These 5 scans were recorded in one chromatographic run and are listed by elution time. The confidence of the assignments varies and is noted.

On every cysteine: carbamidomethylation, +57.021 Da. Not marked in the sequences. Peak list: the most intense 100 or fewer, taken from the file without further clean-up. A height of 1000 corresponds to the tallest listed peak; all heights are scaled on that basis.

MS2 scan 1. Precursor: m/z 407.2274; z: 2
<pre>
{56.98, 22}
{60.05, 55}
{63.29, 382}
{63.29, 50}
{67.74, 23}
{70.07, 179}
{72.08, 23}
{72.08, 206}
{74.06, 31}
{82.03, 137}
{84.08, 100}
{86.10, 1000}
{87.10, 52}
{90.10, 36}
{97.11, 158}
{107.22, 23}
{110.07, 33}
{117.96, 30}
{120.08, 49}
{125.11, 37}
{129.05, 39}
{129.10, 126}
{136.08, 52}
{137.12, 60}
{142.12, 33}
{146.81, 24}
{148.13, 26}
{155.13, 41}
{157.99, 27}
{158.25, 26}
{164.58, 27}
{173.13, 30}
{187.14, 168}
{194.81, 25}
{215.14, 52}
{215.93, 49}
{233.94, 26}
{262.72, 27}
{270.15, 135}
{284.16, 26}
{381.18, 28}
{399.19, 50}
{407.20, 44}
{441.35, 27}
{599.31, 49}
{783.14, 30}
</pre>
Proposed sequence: LTSIEDK[+8.0142], probability 55%
Fragment annotation:
86.10 imm L/I
187.14 a2
270.15 y2
137.12 y1-H2O
60.05 imm S
87.10 imm L/I 13C
215.14 b2
399.19 y3
599.31 y5
155.13 y1
74.06 imm T
381.18 y3-H2O
284.16 b3-H2O

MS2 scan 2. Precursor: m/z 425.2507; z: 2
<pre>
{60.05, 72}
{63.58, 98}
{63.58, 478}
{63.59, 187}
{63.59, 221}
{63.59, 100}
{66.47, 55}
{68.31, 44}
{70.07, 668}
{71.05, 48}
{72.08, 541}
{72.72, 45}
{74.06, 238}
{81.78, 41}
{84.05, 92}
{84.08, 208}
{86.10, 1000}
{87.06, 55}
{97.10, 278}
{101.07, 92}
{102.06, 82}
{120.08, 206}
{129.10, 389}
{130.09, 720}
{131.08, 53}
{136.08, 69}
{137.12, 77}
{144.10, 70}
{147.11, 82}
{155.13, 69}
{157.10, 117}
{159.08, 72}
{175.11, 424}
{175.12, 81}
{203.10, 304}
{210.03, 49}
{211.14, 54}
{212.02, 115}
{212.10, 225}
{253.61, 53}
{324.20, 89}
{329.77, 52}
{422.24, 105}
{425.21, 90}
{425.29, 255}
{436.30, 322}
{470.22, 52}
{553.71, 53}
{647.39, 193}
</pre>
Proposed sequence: unassigned

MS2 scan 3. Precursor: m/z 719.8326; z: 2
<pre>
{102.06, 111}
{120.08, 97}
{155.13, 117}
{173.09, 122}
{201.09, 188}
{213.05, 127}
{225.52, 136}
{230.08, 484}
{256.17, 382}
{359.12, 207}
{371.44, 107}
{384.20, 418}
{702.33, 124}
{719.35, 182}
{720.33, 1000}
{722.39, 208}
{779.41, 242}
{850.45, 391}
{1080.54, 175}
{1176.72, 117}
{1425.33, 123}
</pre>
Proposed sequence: NDETEAGPQLGGDK[+8.0142], probability 99%
Cleavages seen: 7 of 13
Residues the ladder does not order: N1-D2, T4-E5, P8-L10, G11-D13
Fragment annotation:
230.08 b2
384.20 y4
850.45 y9
779.41 y8
722.39 y7
359.12 b3
201.09 int. EA
1080.54 y11
213.05 b2-NH3
173.09 int. EA-CO
155.13 y1
102.06 imm E

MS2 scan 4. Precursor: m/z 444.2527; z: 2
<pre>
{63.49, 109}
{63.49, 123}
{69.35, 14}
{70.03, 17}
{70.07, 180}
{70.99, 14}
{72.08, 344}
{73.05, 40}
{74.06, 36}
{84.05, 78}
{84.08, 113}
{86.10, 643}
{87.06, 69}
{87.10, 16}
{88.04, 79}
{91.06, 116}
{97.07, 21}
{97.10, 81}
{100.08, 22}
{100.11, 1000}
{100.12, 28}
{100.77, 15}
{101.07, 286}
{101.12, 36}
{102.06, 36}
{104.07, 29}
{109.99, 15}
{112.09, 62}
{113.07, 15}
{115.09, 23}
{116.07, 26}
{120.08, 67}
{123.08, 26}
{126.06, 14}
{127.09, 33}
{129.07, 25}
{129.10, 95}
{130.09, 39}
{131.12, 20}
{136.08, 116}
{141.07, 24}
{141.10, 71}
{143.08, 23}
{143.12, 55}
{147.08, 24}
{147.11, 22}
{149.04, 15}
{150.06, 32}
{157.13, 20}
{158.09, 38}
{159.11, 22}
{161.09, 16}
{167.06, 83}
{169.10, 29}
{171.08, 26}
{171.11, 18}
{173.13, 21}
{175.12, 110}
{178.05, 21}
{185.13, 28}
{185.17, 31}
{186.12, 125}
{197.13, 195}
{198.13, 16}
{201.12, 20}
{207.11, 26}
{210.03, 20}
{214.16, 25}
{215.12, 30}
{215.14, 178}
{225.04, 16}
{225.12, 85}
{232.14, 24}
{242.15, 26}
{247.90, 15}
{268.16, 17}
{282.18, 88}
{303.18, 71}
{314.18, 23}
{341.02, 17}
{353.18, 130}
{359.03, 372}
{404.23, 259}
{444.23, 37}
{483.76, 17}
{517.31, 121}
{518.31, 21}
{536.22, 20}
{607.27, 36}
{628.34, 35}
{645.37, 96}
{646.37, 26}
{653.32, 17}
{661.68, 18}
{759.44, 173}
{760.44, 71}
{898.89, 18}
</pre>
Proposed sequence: unknown

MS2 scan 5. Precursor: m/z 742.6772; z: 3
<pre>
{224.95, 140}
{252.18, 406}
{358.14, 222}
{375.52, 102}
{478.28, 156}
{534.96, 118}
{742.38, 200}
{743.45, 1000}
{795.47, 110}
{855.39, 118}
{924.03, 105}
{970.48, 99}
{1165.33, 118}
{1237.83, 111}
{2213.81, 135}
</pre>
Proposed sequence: NDQVSGSDAIQQQTM[+15.9949]EPEPK[+8.0142], probability 60%
Fragment annotation:
252.18 y2
358.14 b3
478.28 y4
855.39 y7

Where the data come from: Protease: trypsin. MS/MS on Q Exactive Plus, fragmentation by HCD.